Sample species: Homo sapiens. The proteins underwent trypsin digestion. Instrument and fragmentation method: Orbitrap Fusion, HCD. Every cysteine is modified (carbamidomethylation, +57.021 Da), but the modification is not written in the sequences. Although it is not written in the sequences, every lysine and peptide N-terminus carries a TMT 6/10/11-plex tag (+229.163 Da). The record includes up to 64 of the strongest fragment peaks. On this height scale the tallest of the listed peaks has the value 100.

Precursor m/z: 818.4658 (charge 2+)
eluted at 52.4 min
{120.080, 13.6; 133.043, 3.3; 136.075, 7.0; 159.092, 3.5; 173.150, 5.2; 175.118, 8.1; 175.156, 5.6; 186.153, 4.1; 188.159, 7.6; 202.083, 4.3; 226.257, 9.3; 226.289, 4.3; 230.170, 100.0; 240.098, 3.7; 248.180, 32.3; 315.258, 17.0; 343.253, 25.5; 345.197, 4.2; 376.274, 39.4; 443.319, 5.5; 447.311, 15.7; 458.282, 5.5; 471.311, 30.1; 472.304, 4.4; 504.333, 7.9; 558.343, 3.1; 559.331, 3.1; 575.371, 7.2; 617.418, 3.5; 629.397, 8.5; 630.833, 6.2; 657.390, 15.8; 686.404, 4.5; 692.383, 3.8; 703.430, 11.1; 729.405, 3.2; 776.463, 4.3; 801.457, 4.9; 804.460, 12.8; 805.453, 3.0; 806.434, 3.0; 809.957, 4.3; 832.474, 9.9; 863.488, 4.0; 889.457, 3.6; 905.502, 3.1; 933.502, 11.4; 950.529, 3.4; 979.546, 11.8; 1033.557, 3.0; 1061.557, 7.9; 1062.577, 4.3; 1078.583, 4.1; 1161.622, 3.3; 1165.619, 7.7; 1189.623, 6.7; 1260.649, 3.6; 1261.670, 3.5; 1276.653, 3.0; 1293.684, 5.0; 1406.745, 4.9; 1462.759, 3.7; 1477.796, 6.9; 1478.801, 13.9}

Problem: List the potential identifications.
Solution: LQWFEQQAK - almost certain

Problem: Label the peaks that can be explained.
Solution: Imm-F 120.080, Imm-W 159.092, cleaved tag 230.170, a1 315.258, b1 343.253, y1 376.274, a2 443.319, y2 447.311, b2 471.311, y3-NH3 558.343, y3 575.371, a3 629.397, b3 657.390, y4-NH3 686.404, y4 703.430, a4 776.463, b4 804.460, p-NH3++ 809.957, y5 832.474, a5 905.502, b5 933.502, y6 979.546, b6 1061.557, a7 1161.622, y7 1165.619, b7 1189.623, b8 1260.649, y8-NH3 1276.653, y8 1293.684

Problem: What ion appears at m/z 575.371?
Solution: You are looking at y3 at m/z 575.371, which corresponds to the last 3 residues (QAK), charge 1+.

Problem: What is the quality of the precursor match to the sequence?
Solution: The m/z should be 818.4666 in theory, so the error is -1.0 ppm.

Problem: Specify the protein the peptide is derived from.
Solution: Cytoplasmic 60S subunit biogenesis factor ZNF622 (ZNF622, Q969S3), residues 180 to 188.